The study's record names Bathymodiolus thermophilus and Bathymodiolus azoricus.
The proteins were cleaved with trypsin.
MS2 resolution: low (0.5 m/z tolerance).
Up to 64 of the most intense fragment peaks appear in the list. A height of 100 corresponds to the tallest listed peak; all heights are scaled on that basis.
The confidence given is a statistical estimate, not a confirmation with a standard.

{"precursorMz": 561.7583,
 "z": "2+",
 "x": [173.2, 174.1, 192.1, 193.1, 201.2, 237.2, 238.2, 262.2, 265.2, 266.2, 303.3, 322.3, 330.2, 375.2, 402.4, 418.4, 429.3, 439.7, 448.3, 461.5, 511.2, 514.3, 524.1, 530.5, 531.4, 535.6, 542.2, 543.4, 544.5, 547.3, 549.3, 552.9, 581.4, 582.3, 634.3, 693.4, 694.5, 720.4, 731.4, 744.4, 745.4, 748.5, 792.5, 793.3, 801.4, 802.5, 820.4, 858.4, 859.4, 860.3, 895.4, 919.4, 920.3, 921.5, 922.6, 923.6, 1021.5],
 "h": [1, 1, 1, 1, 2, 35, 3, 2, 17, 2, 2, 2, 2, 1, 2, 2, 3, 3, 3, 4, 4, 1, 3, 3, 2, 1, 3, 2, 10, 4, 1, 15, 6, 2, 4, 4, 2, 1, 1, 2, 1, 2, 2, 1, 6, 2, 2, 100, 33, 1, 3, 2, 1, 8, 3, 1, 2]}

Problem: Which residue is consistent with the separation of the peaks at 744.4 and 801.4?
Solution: The gap is 57.0, which matches glycine (G), residue mass 57.0.

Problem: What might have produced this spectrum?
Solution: {"TYGGYYDVGK": "near certain"}

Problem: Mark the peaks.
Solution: 237.2 (a2), 265.2 (b2), 303.3 (y3), 322.3 (b3), 511.2 (y9^2), 542.2 (b5), 552.9 (precursor-H2O^2), 581.4 (y5), 582.3 (y5 M+1), 744.4 (y6), 745.4 (y6 M+1), 801.4 (y7), 802.5 (y7 M+1), 820.4 (b7), 858.4 (y8), 859.4 (y8 M+1), 919.4 (b8), 920.3 (b8 M+1)

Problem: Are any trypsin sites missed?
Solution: There are none.

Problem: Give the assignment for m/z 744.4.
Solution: The ion observed at m/z 744.4 is y6. It represents the last 6 residues (YYDVGK), charge 1+.

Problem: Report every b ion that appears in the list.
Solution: b2, b3, b5, b7 and b8.